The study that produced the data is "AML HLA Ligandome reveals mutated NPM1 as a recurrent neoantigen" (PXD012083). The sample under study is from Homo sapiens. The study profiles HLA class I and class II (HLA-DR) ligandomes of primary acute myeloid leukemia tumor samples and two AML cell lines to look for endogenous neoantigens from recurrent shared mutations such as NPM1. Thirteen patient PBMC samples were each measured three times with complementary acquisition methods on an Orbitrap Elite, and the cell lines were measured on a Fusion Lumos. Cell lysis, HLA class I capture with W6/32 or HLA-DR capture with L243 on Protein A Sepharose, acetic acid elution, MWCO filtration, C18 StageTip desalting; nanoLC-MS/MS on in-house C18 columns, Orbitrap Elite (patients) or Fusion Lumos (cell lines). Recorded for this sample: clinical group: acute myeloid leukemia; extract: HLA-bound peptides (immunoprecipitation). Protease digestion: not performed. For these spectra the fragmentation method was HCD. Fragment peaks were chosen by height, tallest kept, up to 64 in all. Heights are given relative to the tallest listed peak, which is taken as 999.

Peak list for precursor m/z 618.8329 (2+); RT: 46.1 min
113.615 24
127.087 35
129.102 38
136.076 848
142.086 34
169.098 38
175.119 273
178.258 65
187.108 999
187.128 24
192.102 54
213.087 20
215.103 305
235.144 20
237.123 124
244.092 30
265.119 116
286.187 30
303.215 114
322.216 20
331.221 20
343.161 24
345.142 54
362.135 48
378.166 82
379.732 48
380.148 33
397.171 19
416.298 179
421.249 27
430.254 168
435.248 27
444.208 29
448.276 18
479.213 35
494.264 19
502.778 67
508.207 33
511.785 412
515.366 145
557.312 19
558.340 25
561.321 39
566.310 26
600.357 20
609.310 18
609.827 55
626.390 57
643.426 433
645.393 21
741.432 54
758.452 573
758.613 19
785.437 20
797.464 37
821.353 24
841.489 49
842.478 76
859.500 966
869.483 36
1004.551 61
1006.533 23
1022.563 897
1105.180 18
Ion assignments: 175.12: y1 | 303.22: y2 | 416.30: y3 | 515.37: y4 | 643.43: y5 | 322.22: y5^2 | 758.45: y6 | 379.73: y6^2 | 859.50: y7 | 430.25: y7^2 | 1022.56: y8 | 511.79: y8^2 | 561.32: y9^2 | 215.10: b2 | 378.17: b3 | 479.21: b4 | 286.19: y2-NH3 | 741.43: y6-NH3 | 841.49: y7-H2O | 842.48: y7-NH3 | 421.25: y7-H2O^2 | 1004.55: y8-H2O | 502.78: y8-H2O^2 | 187.11: a2 | 609.83: p-H2O^2 | 237.12: internal YT-CO | 244.09: internal DQ | 265.12: internal YT | 343.16: internal DQV | 345.14: internal TDQ | 362.14: internal YTD-H2O | 380.15: internal YTD | 444.21: internal TDQV | 508.21: internal YTDQ | 136.08: imm. Y
Proposed sequence: DVYTDQVIKR (0.99)
Bond coverage: 9 of 9 | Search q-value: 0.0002 | Source protein: Integrator complex subunit 8 (INTS8, Q75QN2) | Protein positions: 874-883 | Order not fixed by the main ion series: none